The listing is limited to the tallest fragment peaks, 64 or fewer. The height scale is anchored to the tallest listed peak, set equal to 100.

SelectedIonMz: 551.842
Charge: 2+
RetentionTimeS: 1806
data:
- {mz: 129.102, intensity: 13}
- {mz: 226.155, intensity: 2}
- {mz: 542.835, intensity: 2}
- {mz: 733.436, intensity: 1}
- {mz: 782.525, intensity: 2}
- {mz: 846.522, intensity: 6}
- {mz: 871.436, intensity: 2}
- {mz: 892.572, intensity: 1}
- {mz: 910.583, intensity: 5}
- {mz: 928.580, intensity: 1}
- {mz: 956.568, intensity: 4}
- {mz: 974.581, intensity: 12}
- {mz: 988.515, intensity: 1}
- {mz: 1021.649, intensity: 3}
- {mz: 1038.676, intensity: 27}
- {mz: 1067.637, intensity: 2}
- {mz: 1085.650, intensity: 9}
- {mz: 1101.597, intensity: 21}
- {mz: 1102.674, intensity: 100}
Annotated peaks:
733.436	y6
846.522	y7
974.581	y8
956.568	b8
129.102	y1-H2O
782.525	y7-CH4SO
910.583	y8-CH4SO
892.572	b8-CH4SO
928.580	a8
542.835	precursor-H2O++
1102.674	precursor
Leading candidate: KQLGRIM(+15.99)LK, 90%
Modified residues: oxidation on M7
Elemental formula: C48H91N15O12S
Cleavages seen: 4 of 8
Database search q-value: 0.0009
Protein: Small nuclear ribonucleoprotein E (SNRPE, P62304)
Residues: 72-80
Species: Homo sapiens
Observed mass: 1101.669 Da
Order taken from the database: G4-L8

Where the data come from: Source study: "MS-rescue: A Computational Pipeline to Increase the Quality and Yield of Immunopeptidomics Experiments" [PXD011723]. Sampled organism(s): Homo sapiens. Conditions of this sample: strain: Jurkat; material: cells; health: T-cell acute lymphoblastic leukemia; treatment: lysis with Triton X-100; dose: 0.113% (w/v); detergent concentration: high relative to critical micelle concentration; extract: HLA class I immunoprecipitation (W6/32); fraction: pooled odd fractions. Peptides analyzed as is, no protease digest. The spectra were recorded on Orbitrap Fusion Lumos.